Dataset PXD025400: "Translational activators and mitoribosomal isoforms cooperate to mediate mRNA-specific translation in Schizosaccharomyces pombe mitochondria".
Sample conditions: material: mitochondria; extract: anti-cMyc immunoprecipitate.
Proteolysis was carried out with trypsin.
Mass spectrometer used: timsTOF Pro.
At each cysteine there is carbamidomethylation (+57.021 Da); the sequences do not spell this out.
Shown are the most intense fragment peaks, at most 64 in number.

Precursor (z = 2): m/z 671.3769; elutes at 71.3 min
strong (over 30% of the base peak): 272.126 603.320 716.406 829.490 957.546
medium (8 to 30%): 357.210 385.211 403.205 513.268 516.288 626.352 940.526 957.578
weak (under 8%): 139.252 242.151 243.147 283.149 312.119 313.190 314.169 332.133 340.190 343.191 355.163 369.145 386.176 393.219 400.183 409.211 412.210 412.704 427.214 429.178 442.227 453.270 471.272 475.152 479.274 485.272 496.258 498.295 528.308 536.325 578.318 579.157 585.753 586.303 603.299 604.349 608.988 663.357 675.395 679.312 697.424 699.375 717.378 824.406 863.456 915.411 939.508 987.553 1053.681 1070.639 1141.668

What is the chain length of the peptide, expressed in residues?
Peptide length = 12 residues.

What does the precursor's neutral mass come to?
1340.739 Da, where the mass equals 2 times (m/z − 1.00728).

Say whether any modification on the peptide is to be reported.
No reportable modification.

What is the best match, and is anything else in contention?
AEAIQILSLNNR
Estimated probability: 99%

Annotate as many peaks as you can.
- 403.205: y3
- 516.288: y4
- 603.320: y5
- 716.406: y6
- 829.490: y7
- 957.546: y8
- 479.274: y8^2+
- 1070.639: y9
- 1141.668: y10
- 272.126: b3
- 385.211: b4
- 513.268: b5
- 626.352: b6
- 386.176: y3-17
- 586.303: y5-17
- 699.375: y6-17
- 940.526: y8-17
- 485.272: a5
- 242.151: IQ internal
- 314.169: EAI internal
- 442.227: EAIQ internal

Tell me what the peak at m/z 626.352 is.
The ion observed at m/z 626.352 is b6. It represents the first 6 residues (AEAIQI), charge 1+.

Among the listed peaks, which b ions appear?
b3, b4, b5 and b6.